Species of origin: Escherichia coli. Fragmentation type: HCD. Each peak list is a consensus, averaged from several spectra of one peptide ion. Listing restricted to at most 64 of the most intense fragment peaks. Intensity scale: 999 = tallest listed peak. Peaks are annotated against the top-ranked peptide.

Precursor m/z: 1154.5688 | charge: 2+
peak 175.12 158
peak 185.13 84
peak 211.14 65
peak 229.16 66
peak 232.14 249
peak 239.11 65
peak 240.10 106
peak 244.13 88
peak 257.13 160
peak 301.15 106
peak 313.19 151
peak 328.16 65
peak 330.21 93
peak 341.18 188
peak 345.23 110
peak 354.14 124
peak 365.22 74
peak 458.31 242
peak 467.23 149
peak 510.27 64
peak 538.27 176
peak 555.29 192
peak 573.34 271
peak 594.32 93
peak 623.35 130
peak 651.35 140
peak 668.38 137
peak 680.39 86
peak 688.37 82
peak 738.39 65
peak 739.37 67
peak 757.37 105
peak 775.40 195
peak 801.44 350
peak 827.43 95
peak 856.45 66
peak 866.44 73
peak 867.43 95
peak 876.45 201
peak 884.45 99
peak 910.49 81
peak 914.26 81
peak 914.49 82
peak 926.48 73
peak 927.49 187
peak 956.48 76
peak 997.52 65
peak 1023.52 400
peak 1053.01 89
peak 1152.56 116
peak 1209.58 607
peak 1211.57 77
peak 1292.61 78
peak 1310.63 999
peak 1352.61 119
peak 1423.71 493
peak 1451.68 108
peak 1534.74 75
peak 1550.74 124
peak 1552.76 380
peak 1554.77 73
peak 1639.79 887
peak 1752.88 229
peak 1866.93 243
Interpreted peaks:
175.12	y1
185.13	b2
232.14	y2
257.13	internal QQ
313.19	b3
328.16	internal AQQ
345.23	y3
458.31	y4
538.27	b5-H2O
573.34	y5
651.35	b6-H2O
688.37	y6
738.39	b7-H2O
739.37	b7-NH3
775.40	y7
867.43	b8-H2O
876.45	y8
1023.52	y9
1152.56	y10
1209.58	y11
1292.61	y12-H2O
1310.63	y12
1423.71	y13
1534.74	y14-H2O
1552.76	y14
1639.79	y15
1752.88	y16
Proposed peptide: LAQQN[+0.9840]LSEITGEFTSDDLLGR, probability 98%
Chemical formula: C98H158N26O38 | Calculated monoisotopic mass: 2307.1230 Da | Cleavages seen: 18 of 20 | Taxon: Escherichia coli | Order taken from the database: L1-A2, Q4-N5